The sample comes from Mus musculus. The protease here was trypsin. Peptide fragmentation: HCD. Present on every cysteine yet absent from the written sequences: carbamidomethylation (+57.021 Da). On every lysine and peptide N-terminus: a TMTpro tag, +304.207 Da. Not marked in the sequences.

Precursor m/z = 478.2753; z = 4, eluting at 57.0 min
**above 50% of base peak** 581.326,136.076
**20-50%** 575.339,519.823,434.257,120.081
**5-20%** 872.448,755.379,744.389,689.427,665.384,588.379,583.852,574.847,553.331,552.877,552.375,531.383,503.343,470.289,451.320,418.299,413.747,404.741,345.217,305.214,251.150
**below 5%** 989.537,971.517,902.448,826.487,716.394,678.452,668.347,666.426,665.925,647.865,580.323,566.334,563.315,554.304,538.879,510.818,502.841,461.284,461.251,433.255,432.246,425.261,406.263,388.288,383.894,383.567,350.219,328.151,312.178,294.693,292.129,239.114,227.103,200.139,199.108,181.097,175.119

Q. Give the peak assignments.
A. 136.076 (immonium Y), 581.326 (b2), 120.081 (immonium F), 434.257 (b1), 575.339 (y7-NH3++), 519.823 (y6++), 744.389 (b3), 588.379 (y2), 689.427 (y3), 470.289 (y5++), 583.852 (y7++), 451.320 (y1), 413.747 (y4++), 574.847 (y7-H2O++), 872.448 (b4), 553.331 (a2), 404.741 (y4-H2O++), 665.384 (y8++), 305.214 (whole tag), 251.150 (internal LH), 345.217 (y3++), 239.114 (internal HT), 510.818 (y6-H2O++), 461.284 (y5-H2O++), 563.315 (b2-H2O), 716.394 (a3), 350.219 (internal VLH), 292.129 (internal YQ), 294.693 (y2++), 406.263 (a1), 826.487 (y4), 971.517 (b5)

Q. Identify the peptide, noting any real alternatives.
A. EFYQVLHTHK
Estimated probability: 99%

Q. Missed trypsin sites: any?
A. No site was missed.

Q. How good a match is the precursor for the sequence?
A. Expected m/z 478.2750; deviation +0.7 ppm.

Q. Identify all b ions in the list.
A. b1, b2, b3, b4 and b5.

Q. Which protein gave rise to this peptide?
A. Inositol polyphosphate-5-phosphatase A (Inpp5a, Q7TNC9), residues 36 to 45.